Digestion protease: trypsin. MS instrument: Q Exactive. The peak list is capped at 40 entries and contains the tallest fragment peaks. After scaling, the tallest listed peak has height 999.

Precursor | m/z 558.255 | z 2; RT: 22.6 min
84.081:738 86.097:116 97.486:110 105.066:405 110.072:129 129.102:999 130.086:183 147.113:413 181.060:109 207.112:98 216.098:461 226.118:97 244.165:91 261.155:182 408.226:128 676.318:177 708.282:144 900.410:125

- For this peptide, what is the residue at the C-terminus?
  Lysine, written K.

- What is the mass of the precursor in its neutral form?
  1114.495 Da, i.e. (m/z − 1.00728) × 2.

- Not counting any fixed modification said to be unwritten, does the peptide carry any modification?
  No.

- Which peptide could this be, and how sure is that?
  1. SQSHHMFNK [firm]

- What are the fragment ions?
  m/z 84.081: imm(K-NH3)
m/z 110.072: imm(H)
m/z 129.102: y1-H2O
m/z 130.086: y1-NH3
m/z 147.113: y1
m/z 216.098: b2
m/z 261.155: y2
m/z 408.226: y3
m/z 676.318: y5
m/z 708.282: b6
m/z 900.410: y7

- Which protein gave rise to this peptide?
  Sphingoid long chain base kinase 4 (LCB4, Q12246), residues 20 to 28.

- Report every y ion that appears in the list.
  y1, y2, y3, y5 and y7.

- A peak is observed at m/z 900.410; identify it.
  That's y7 at m/z 900.410, in other words the last 7 residues (SHHMFNK), charge 1+.

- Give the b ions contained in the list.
  b2 and b6.